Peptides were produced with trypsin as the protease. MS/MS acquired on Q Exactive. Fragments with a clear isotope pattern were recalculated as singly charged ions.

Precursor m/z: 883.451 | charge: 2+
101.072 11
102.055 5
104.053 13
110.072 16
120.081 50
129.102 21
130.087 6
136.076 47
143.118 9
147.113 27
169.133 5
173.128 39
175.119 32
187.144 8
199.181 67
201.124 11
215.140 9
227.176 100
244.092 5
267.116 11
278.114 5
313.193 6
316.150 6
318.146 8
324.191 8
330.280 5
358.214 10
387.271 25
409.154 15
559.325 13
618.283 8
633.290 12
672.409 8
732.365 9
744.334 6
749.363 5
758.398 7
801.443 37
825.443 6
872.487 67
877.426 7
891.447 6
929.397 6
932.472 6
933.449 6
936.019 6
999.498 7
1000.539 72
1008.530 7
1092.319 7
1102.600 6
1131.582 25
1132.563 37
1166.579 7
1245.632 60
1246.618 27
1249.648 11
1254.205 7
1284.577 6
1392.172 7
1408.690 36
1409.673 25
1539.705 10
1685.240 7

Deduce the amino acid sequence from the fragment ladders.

The 2+ precursor ion, m/z 883.451, has neutral mass 1764.887 Da.

Starting from water plus a proton (19.018), the y series reads from the C-terminus:
y1 175.119: +156.101 = R
y3 387.271: +212.152 = perhaps L/I + V (order unknown)
y5 559.325: +172.054 = perhaps D + G (order unknown)
y6 672.409: +113.084 = L/I
y7 801.443: +129.034 = E
y8 872.487: +71.044 = A
y9 1000.539: +128.052 = Q
y10 1131.582: +131.043 = M
y11 1245.632: +114.050 = N
y12 1408.690: +163.058 = Y
End of the y ladder to MH+: 357.20 = residues left unassigned

b series (read from the N-terminus; start 1.007, a proton):
b2 227.176: +226.169 = tentatively L/I + L/I
b3 358.214: +131.038 = M

Sequence with mass gaps: [226.169 Da]MYNMQAEL[172.054 Da][212.152 Da]R. L is written for L/I.

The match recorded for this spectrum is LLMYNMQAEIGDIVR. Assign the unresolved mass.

LL weighs 226.168, for the gap of 226.169.
GD weighs 172.048, for the gap of 172.054.
IV weighs 212.152, for the gap of 212.152.
The peptide's calculated mass is 1764.890 Da.

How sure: 0.99
Fragment ions:
Imm-Q	101.072
Imm-E	102.055
Imm-M	104.053
Imm-Y	136.076
y1+	175.119
a2+	199.181
b2+	227.176
internal YN	278.114
b3+	358.214
y3+	387.271
internal MYN	409.154
y5+	559.325
y6+	672.409
y7+	801.443
y8+	872.487
y9+	1000.539
y10+	1131.582
y11+	1245.632
b11-H2O+	1246.618
y12+	1408.690
y13+	1539.705